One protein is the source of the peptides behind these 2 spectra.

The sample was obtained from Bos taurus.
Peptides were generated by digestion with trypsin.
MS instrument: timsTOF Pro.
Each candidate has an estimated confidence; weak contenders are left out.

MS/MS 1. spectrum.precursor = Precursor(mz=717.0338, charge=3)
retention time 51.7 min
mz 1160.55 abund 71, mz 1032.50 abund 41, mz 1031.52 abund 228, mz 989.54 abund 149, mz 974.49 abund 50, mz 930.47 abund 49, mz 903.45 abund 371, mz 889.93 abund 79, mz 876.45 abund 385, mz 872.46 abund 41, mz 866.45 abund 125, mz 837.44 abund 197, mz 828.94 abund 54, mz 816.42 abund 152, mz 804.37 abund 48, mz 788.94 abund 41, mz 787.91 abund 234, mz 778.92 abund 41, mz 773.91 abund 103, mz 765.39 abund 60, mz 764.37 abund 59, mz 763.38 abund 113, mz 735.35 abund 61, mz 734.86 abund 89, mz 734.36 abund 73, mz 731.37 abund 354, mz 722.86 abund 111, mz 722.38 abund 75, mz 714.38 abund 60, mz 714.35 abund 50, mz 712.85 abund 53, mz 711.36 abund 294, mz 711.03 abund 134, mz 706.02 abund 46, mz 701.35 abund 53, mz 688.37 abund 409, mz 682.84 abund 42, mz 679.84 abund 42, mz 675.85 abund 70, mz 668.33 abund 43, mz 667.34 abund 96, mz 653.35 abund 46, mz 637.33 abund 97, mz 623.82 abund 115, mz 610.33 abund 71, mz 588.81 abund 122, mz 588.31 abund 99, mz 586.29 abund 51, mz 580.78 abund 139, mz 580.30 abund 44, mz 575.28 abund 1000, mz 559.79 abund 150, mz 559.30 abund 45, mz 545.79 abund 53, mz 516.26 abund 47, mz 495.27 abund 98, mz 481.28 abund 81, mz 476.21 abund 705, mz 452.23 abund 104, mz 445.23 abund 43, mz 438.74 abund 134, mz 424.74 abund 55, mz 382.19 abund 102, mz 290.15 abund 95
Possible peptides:
- YKGTAGNALIEGASQLVGEN(+0.98)R, probability 0.95
Fragment assignments: 290.15 (y2); 382.19 (b8^2+); 438.74 (b9^2+); 452.23 (y8^2+); 476.21 (y4); 495.27 (b10^2+); 516.26 (y10^2+); 559.79 (b11^2+); 575.28 (y5); 580.78 (y11^2+); 588.31 (b12^2+); 623.82 (b13^2+); 637.33 (y12^2+); 667.34 (b14^2+); 688.37 (y6); 711.03 (precursor-H2O^3+); 711.36 (precursor-NH3^3+); 722.38 (b15-H2O^2+); 722.86 (b15-NH3^2+); 731.37 (b15^2+); 763.38 (b8); 778.92 (b16-H2O^2+); 787.91 (b16^2+); 816.42 (y7); 828.94 (b17-NH3^2+); 837.44 (b17^2+); 876.45 (b9); 903.45 (y8); 930.47 (b19^2+); 974.49 (y9); 989.54 (b10); 1031.52 (y10); 1160.55 (y11)

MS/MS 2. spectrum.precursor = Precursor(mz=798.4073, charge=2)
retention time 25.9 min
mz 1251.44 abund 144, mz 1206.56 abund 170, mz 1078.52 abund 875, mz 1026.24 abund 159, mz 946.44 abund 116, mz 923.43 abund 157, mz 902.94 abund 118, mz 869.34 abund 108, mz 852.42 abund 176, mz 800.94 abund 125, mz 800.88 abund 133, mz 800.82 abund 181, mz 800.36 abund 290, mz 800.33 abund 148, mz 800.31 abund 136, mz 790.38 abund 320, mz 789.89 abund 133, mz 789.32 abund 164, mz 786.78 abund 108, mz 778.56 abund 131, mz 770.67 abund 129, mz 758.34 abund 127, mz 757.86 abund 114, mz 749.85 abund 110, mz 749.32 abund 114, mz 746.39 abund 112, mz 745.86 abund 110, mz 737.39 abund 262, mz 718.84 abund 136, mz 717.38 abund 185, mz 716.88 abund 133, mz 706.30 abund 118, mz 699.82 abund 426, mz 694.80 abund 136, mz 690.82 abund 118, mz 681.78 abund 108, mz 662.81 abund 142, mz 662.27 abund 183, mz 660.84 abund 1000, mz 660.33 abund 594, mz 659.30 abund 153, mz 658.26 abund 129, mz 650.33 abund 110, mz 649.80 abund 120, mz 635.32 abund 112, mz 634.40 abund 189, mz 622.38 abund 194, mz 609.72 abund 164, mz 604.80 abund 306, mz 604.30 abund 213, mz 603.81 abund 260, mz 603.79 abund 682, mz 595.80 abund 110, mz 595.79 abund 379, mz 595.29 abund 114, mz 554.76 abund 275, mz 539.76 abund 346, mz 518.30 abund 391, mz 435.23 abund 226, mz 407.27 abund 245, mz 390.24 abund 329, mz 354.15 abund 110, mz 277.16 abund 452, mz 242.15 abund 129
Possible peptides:
- YLIQPEDSSKPYR, probability 0.99
Fragment assignments: 277.16 (b2); 390.24 (b3); 435.23 (y3); 518.30 (b4); 539.76 (y9^2+); 595.29 (y10-NH3^2+); 603.79 (y10^2+); 660.33 (y11^2+); 716.88 (y12^2+); 717.38 (y12^2+ isotope); 737.39 (y6); 789.89 (precursor-NH3^2+); 852.42 (y7); 946.44 (b8); 1078.52 (y9); 1206.56 (y10)

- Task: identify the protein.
  Fibrinogen beta chain (FGB, P02676).

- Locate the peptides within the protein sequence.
  YLIQPEDSSKPYR (232-244), YKGTAGNALIEGASQLVGENR (352-372).

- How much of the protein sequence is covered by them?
  Coverage by residue: 34 of 468 (7%).